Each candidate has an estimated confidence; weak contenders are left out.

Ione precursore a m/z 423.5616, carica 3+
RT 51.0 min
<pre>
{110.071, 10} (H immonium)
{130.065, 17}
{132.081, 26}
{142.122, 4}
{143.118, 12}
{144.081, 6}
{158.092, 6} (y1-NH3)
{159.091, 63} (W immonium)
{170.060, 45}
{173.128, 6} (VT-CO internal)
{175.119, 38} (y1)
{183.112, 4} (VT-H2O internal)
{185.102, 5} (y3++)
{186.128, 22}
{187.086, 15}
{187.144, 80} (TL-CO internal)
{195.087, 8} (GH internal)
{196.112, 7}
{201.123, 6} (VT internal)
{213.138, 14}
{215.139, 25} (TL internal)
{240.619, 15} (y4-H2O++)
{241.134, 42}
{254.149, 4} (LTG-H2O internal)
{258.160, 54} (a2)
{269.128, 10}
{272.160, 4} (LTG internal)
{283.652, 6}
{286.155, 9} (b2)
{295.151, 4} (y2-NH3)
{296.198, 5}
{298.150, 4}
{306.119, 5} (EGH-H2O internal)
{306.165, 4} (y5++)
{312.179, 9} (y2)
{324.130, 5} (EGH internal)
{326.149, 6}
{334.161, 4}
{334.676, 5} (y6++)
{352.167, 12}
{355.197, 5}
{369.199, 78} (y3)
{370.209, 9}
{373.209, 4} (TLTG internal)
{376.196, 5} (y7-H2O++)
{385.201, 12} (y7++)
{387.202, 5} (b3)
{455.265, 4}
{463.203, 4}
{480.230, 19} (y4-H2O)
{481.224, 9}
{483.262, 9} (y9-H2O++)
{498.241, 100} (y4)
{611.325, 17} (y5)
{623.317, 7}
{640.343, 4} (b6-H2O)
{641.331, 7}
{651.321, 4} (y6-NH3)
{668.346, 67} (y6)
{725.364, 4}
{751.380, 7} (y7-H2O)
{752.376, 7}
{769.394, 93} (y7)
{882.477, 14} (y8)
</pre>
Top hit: WVTLTGIEGHR (99%)
Molecular formula: C57H89N17O16
Monoisotopic mass: 1267.6673 Da
Precursor mass error: -3.4 ppm
From protein: Hexokinase-3 (HK3, P52790)
Residues: 107-117
Taxon: Homo sapiens
Residues the ladder does not order: W1-V2

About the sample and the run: The biological material was derived from Homo sapiens. Fragment ions were generated by HCD.